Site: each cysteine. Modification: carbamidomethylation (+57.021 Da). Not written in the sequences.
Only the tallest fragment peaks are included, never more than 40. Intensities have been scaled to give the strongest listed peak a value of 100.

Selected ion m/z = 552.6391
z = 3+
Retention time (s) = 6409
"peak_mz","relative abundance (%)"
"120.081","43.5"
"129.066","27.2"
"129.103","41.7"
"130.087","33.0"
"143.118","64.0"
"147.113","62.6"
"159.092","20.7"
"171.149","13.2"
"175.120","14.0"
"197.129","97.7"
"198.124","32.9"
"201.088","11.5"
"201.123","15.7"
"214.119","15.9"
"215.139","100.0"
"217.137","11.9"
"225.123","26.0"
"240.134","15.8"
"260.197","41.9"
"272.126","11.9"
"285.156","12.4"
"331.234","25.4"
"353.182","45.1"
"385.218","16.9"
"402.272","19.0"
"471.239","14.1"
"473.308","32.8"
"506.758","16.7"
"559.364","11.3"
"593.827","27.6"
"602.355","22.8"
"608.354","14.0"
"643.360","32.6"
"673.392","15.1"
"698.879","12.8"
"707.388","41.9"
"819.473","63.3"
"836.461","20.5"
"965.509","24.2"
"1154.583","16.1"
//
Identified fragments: y1 (147.113), y2 (260.197), y3 (331.234), y4 (402.272), y5 (473.308), y6 (602.355), y7 (673.392), y11++ (593.827), y12++ (643.360), y13++ (707.388), y1-H2O (129.103), y1-NH3 (130.087), y13-NH3++ (698.879), b2-H2O (225.123), b3-H2O (353.182), b5-H2O (608.354), b7-H2O (836.461), b8-H2O (965.509), a2 (215.139), int. EA (201.088), int. AAA (214.119), int. AEA (272.126), int. RLD (385.218)
Assignment: EIQVRLDEAEAAALK
Posterior probability: 0.99
Modifications: none
Molecular formula: C71H122N20O25
Mass error: +3.9 ppm
Matched intensity: 59%
Bond coverage: 10 of 14
Neutral mass: 1654.895 Da
Residues the ladder does not order: E1-I2, R5-E8

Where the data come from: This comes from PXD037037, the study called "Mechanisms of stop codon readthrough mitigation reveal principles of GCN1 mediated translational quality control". The study's record names Caenorhabditis elegans and Homo sapiens. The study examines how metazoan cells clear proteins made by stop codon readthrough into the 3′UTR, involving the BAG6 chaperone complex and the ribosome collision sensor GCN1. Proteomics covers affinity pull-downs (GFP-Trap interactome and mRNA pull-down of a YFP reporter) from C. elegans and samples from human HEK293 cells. For digestion, trypsin was used. The fragmentation method was HCD, and the measurements were made on Q Exactive HF.